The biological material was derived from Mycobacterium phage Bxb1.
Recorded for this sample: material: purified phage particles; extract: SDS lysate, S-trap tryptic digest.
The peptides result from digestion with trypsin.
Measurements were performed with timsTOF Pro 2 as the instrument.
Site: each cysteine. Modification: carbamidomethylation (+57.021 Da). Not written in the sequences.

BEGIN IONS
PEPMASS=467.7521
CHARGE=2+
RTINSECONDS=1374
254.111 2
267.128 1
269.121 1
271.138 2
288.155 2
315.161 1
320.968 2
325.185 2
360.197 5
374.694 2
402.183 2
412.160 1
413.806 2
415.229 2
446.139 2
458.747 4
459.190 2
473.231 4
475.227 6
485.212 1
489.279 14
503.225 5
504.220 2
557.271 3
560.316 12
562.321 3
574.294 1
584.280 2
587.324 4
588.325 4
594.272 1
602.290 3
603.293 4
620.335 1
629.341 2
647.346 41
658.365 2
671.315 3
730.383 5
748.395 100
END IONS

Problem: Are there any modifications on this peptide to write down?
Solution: The answer is no.

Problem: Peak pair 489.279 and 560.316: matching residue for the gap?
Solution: Difference 71.037, in line with alanine (A) (residue mass 71.037).

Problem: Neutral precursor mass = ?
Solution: It is 933.490 Da, since (m/z − 1.00728) × 2 gives that value.

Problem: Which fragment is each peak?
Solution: y4 489.28, y5 560.32, y6 647.35, y7 748.40, b3 288.16, y3-NH3 415.23, y6-H2O 629.34, y7-H2O 730.38, b7-H2O 671.32, precursor-H2O 2+ 458.75

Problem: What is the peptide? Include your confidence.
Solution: SVTSAGWVK
Estimated confidence: high